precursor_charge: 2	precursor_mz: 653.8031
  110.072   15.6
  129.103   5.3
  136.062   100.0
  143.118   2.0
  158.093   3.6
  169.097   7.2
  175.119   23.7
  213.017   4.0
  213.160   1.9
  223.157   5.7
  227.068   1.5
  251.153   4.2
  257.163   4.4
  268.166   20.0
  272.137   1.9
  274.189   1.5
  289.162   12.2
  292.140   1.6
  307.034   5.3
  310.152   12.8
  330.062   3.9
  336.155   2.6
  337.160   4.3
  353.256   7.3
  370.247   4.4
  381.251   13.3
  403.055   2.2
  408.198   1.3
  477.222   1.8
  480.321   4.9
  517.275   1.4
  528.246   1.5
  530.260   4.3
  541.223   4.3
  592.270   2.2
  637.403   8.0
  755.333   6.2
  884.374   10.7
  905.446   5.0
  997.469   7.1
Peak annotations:
175.12  y1
110.07  imm(H)
310.15  b3
289.16  y2
884.37  y7
997.47  y8
755.33  y6
158.09  y1-NH3
592.27  y5
272.14  y2-NH3
292.14  b3-H2O
Possible peptides:
  TAHIEYSTDNR	very strong, 99%
PTMs: none
Formula: C54H83N17O21
Calculated monoisotopic mass: 1305.5949 Da
Explained intensity: 29%
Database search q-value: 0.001
Protein: Elongation factor Tu (NCU03737, Q1K7X3)
Position in protein: 100-110
Species: Neurospora crassa
Measured neutral mass: 1305.592 Da
Peptide ends: one end was not made by the enzyme
Order not fixed by the main ion series: T1-H3, S7-D9

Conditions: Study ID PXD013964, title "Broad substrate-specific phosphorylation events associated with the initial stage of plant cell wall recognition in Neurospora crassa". Organism of origin: Neurospora crassa. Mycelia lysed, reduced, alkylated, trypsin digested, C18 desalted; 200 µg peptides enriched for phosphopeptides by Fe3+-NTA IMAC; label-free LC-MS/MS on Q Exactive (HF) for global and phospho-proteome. The sample: strain: FGSC 2489; genotype: wild type; medium: Vogel's salts, pre-grown on 2% sucrose; treatment: cellobiose; dose: 0.5%; time: 2 minute. The digest was prepared with trypsin.